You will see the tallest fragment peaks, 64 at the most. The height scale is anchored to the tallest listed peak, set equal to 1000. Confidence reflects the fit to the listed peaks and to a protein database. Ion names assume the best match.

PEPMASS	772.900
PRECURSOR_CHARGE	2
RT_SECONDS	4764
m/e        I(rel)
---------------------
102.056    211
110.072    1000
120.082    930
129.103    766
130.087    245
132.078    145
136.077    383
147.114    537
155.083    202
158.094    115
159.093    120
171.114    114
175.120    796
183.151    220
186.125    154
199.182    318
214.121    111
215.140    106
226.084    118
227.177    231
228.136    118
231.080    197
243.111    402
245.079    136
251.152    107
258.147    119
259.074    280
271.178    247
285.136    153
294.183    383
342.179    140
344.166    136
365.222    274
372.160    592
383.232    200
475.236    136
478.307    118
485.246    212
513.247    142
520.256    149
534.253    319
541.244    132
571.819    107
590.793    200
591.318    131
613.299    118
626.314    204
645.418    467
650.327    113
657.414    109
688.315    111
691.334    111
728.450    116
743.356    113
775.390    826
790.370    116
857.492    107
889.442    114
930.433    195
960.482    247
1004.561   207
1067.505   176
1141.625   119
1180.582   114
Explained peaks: 110.072 imm. H | 120.082 imm. F | 129.103 y1-H2O | 147.114 y1 | 294.183 y2 | 534.253 b10^2 | 365.222 y3 | 130.087 y1-NH3 | 102.056 imm. E | 1004.561 y8 | 626.314 b12^2 | 590.793 b11^2 | 930.433 b9 | 1067.505 b10 | 513.247 a6 | 541.244 b6 | 1141.625 y9 | 478.307 y4 | 1180.582 b11 | 688.315 b7 | 857.492 y7
Suggested sequence: SSGTAHFLEHLAFK
Estimated confidence: secure, 98%
Could also be: none in contention
PTMs: none
Backbone bonds with an ion: 8 of 13
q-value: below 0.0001
Protein's organism: Candida albicans
Observed mass: 1543.785 Da
Order taken from the database: S1-A5, L8-E9

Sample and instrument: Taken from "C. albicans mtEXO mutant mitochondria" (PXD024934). The sample was sourced from Candida albicans. Experimental condition: material: isolated mitochondria; extract: FASP trypsin digest. Proteins were subjected to digestion with trypsin. Acquired on LTQ Orbitrap Elite with HCD.